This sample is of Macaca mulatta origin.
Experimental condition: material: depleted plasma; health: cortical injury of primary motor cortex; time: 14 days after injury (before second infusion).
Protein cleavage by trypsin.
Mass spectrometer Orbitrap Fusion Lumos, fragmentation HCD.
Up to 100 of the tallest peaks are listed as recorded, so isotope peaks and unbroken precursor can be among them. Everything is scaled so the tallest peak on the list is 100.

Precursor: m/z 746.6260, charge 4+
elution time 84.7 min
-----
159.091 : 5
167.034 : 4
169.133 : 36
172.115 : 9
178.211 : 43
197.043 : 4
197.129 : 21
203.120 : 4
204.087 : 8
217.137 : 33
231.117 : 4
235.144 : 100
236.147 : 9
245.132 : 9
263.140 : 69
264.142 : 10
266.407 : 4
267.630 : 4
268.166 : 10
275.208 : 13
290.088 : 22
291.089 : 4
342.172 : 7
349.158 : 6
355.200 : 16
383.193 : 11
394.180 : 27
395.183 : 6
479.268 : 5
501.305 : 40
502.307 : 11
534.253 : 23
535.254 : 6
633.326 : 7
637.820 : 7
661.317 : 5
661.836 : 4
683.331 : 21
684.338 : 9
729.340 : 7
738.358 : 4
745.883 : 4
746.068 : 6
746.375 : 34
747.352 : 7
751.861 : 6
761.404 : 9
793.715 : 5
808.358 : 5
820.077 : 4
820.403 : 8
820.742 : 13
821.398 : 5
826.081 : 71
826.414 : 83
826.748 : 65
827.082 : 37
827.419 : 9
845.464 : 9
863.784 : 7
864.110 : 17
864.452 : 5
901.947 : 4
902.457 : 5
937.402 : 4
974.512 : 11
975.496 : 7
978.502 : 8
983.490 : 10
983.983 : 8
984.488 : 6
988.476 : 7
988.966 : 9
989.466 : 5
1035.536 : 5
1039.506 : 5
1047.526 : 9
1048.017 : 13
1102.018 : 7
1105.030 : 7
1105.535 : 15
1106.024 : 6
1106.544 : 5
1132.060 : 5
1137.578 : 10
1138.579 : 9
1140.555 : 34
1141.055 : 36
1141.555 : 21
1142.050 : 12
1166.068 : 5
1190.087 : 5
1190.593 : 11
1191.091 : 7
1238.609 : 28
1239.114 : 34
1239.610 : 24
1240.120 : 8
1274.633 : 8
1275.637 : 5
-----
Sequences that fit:
#1 YVMLPVADQYNC[Carbamidomethyl]IK[Methyl]HYEGSTVPEKK	85%
Mods: carbamidomethylation on C12 and methylation on K14 | Calculated monoisotopic mass: 2982.4620 Da | Precursor mass error: +4.3 ppm | Intensity explained: 32% | Backbone bonds with an ion: 12 of 24 | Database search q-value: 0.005 | Observed mass: 2982.475 Da | Residues whose order the peaks leave open: Y1-V2, L4-P5, V6-A7, Q9-Y10, N11-K14, G18-V21, P22-E23
Peak assignments: 275.208 y_2 +KK | 501.305 y_4 +PE | 845.464 y_8 | 974.512 y_9 +E | 1137.578 y_10 +Y | 1274.633 y_11 +H | 637.820 y_11++ | 902.457 y_15++ | 1048.017 y_17++ +QY | 1105.535 y_18++ +D | 1190.593 y_20++ +VA | 864.110 y_22+++ +LP | 263.140 b_2 +YV | 394.180 b_3 +M | 1039.506 y_17-NH3++ | 1132.060 y_19-H2O++ | 245.132 b_2-H2O | 235.144 a_2 | 268.166 internal-PVA | 355.200 internal-PEK | 383.193 internal-PVAD | 236.147 a_2 isotope | 264.142 b_2 isotope | 395.183 b_3 isotope | 502.307 y_4 isotope | 1138.579 y_10 isotope | 1191.091 y_20++ isotope | 1275.637 y_11 isotope